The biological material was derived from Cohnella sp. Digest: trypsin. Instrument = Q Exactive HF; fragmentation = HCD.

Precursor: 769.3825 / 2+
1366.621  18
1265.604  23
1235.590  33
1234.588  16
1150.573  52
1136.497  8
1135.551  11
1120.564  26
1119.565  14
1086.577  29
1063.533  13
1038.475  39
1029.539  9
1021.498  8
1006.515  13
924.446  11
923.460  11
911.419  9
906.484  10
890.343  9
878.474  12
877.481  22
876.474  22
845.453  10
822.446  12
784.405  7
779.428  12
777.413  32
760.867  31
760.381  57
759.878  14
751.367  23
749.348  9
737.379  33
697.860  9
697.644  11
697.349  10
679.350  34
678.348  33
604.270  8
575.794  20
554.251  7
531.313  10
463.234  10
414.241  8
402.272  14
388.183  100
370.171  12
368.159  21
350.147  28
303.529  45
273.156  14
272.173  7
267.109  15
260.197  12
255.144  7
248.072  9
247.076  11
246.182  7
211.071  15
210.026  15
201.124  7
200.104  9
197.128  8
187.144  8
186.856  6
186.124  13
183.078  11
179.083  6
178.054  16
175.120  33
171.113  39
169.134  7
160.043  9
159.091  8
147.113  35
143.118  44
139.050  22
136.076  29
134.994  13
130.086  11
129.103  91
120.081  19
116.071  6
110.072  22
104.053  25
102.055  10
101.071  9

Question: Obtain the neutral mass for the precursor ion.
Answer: The neutral mass is 1536.750 Da, from (m/z − 1.00728) × 2.

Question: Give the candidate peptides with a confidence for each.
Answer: SGKDPM[Oxidation]EVFEAAIK
How sure: 0.99

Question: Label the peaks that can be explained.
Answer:
| m/z | ion |
|---|---|
| 388.183 | b4 |
| 129.103 | y1-H2O |
| 760.381 | parent-H2O++ |
| 1150.573 | y10 |
| 147.113 | y1 |
| 737.379 | parent-CH4SO++ |
| 760.867 | parent-NH3++ |
| 1086.577 | y10-CH4SO |
| 104.053 | imm M |
| 1265.604 | y11 |
| 575.794 | y10++ |
| 120.081 | imm F |
| 402.272 | y4 |
| 273.156 | b3 |
| 370.171 | b4-H2O |
| 260.197 | y2 |
| 130.086 | y1-NH3 |
| 697.349 | y12++ |
| 531.313 | y5 |
| 102.055 | imm E |
| 1136.497 | b10 |
| 604.270 | b11++ |
| 255.144 | b3-H2O |

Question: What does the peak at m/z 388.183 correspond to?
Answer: The peak at m/z 388.183 is assigned to b4, which represents the first 4 residues (SGKD), charge 1+.